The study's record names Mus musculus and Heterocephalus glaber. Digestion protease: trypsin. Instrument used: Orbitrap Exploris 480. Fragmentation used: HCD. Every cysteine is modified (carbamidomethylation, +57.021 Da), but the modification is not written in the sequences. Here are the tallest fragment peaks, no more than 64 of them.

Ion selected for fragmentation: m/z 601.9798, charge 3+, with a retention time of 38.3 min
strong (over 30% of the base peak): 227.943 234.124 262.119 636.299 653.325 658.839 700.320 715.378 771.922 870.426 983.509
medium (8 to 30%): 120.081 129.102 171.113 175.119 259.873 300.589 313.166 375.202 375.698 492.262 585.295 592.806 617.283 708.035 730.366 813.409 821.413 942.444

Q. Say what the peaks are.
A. y1 +R 175.119 | y4 +CLH 585.295 | y5 +D 700.320 | y6 +I 813.409 | y7 +G 870.426 | y8 +L 983.509 | y8++ 492.262 | b6 653.325 | b7++ +P 375.698 | b8 +A 821.413 | b6-NH3 636.299 | internal LG 171.113

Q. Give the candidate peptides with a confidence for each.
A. [Gln->pyro-Glu]-QVKEANPALGIDCLHR
How sure: 0.99